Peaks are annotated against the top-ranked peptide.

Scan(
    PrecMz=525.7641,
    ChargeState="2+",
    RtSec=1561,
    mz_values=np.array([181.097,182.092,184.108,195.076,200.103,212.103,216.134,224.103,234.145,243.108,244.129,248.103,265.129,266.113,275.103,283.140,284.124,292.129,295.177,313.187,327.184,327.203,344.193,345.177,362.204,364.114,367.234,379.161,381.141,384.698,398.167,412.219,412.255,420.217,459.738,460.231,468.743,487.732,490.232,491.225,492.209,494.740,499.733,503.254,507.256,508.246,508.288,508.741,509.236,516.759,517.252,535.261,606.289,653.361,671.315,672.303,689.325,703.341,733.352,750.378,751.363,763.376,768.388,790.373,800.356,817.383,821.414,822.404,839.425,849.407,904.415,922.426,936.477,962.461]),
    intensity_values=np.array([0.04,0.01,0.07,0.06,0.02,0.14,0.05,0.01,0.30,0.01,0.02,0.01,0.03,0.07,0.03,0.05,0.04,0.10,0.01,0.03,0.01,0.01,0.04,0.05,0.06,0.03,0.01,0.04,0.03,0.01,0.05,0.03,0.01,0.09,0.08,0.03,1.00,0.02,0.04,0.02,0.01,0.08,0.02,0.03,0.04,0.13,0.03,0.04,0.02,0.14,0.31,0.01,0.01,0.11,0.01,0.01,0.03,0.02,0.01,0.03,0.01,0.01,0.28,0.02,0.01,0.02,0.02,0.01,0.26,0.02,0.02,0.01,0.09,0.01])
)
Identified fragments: 234.15: y2 +SK, 362.20: y3 +Q, 653.36: y5 +KY, 327.18: y5++, 768.39: y6 +D, 384.70: y6++, 839.43: y7 +A, 420.22: y7++, 936.48: y8 +P, 468.74: y8++, 212.10: b2 +NP, 283.14: b3 +A, 398.17: b4 +D, 689.33: b6 +KY, 817.38: b7 +Q, 904.42: b8 +S, 216.13: y2-H2O, 344.19: y3-H2O, 345.18: y3-NH3, 507.26: y4-H2O, 750.38: y6-H2O, 751.36: y6-NH3, 821.41: y7-H2O, 822.40: y7-NH3, 459.74: y8-H2O++, 460.23: y8-NH3++, 195.08: b2-NH3, 265.13: b3-H2O, 266.11: b3-NH3, 381.14: b4-NH3, 508.25: b5-H2O, 509.24: b5-NH3, 671.32: b6-H2O, 672.30: b6-NH3, 800.36: b7-NH3, 184.11: a2, 516.76: precursor-H2O++, 517.25: precursor-NH3++, 244.13: int. DK, 284.12: int. PAD, 292.13: int. YQ, 379.16: int. YQS, 412.22: int. PADK, 703.34: int. PADKYQ
Top candidate: NPADKYQSK (99%)
Molecular formula: C45H71N13O16
Precursor error: -0.5 ppm
Matched intensity: 87%
Cleavages seen: 7 of 8
Order not shown by the fragments: K5-Y6

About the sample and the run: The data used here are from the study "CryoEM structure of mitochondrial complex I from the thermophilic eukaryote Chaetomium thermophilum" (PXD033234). Source organism: Thermochaetoides thermophila. Conditions of this sample: material: purified mitochondrial complex I. The digesting enzyme was trypsin. Instrument and fragmentation method: Orbitrap Fusion Lumos, HCD.